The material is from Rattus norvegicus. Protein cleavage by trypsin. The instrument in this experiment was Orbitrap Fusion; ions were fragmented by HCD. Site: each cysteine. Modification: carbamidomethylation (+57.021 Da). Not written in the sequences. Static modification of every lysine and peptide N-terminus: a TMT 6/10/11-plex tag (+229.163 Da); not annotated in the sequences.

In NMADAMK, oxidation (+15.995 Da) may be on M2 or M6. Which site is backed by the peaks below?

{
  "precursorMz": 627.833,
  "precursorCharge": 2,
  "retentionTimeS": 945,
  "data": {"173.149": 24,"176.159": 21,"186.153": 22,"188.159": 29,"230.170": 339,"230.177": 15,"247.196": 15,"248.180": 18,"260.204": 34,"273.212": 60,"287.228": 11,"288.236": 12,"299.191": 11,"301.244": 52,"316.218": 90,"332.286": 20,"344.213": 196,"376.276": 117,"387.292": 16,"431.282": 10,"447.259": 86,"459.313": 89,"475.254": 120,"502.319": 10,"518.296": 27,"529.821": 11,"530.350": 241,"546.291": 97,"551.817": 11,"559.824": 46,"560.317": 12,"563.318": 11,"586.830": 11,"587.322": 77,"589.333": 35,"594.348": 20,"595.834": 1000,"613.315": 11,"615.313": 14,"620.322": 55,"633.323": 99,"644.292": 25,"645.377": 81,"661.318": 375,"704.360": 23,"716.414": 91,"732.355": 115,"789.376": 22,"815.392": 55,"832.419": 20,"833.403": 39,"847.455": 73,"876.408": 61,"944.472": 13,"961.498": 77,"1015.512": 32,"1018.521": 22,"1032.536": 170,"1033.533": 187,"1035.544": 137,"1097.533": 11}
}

b2+ at 475.254, b4+ at 661.318 and b5+ at 732.355 can be matched with the modification on M6, but not with it on M2. Result: site M6, NMADAM(+15.99)K.

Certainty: 99%
Explained peaks:
- cleaved tag, 230.17
- a1+, 316.22
- b1+, 344.21
- y1+, 376.28
- a2+, 447.26
- y2-CH4SO+, 459.31
- b2+, 475.25
- a3+, 518.30
- y3-CH4SO+, 530.35
- b3+, 546.29
- y3+, 594.35
- precursor-CH4SO++, 595.83
- a4+, 633.32
- b4-NH3+, 644.29
- y4-CH4SO+, 645.38
- b4+, 661.32
- a5+, 704.36
- y5-CH4SO+, 716.41
- b5+, 732.36
- b6-CH4SO+, 815.39
- y6-CH4SO+, 847.46